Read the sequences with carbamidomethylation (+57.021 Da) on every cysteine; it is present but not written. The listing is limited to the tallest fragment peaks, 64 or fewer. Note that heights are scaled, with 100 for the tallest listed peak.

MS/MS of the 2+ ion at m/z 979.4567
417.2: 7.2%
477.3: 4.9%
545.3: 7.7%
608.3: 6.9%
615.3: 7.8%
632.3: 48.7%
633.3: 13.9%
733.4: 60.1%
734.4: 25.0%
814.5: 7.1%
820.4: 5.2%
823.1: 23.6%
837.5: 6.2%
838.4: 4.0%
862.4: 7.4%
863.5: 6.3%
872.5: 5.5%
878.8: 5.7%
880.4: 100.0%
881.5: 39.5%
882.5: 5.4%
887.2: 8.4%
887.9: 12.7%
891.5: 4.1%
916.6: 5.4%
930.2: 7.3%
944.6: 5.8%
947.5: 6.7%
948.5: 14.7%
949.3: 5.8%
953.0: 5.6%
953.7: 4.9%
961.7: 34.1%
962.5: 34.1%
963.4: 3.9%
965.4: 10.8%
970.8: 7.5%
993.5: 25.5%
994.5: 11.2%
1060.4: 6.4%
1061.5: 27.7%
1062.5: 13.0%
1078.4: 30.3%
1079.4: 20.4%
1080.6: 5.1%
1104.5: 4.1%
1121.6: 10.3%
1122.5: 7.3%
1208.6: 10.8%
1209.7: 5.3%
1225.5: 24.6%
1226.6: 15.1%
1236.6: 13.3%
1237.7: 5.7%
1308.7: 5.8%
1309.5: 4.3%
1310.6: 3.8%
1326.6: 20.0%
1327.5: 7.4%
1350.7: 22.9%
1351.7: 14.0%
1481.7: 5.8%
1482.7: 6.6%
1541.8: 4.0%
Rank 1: ALEYMNDQIFTSQNGAR 0.99
Error: -0.6 ppm
Share of listed intensity explained: 82%
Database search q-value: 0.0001
Order not shown by the fragments: A1-L2, N14-R17
Peaks accounted for: {"y4": 417.2, "b4": 477.3, "y5": 545.3, "b5": 608.3, "y6-NH3": 615.3, "y6": 632.3, "y6 13C": 633.3, "y7": 733.4, "y7 13C": 734.4, "b7-NH3": 820.4, "y14^2+": 823.1, "b7": 837.5, "b7 13C": 838.4, "y8-H2O": 862.4, "y8": 880.4, "y8 13C": 881.5, "y15^2+": 887.9, "b8-H2O": 947.5, "b8-NH3": 948.5, "b8-NH3 13C": 949.3, "b8": 965.4, "y9": 993.5, "y9 13C": 994.5, "b9-H2O": 1060.4, "b9-NH3": 1061.5, "b9-NH3 13C": 1062.5, "b9": 1078.4, "b9 13C": 1079.4, "y10-NH3": 1104.5, "y10": 1121.6, "y10 13C": 1122.5, "b10-NH3": 1208.6, "b10-NH3 13C": 1209.7, "b10": 1225.5, "b10 13C": 1226.6, "y11": 1236.6, "y11 13C": 1237.7, "b11-H2O": 1308.7, "b11": 1326.6, "b11 13C": 1327.5, "y12": 1350.7, "y12 13C": 1351.7, "y13": 1481.7, "y13 13C": 1482.7, "b13": 1541.8}

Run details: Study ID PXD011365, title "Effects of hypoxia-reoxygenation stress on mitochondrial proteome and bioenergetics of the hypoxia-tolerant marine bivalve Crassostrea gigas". Sample source (organism): Magallana gigas. The sample was digested using trypsin. The fragment scans are low resolution (about ±0.5 m/z).